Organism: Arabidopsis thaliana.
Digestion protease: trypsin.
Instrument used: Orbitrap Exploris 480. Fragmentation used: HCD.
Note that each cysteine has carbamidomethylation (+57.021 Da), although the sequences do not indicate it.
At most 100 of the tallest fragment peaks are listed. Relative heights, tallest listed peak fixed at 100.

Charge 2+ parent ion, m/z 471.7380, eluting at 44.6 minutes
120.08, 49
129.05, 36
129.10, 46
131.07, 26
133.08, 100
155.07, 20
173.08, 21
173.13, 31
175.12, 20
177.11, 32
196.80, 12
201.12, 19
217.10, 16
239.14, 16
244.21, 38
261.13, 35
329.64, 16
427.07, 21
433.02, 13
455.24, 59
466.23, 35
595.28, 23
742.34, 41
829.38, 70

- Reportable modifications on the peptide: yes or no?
  The answer is no.

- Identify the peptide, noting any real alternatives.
  ISFEGSFR
Confidence: confident

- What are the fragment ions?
  175.12,y1
466.23,y4
595.28,y5
742.34,y6
829.38,y7
201.12,b2
173.13,a2
120.08,F immonium

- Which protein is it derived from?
  Paired amphipathic helix protein Sin3-like 2 (SNL2, Q9LFQ3), residues 557 to 564 (not unique: other genes encoding it, 4).

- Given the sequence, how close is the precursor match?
  The calculated m/z comes out at 471.7376, for an error of +0.8 ppm.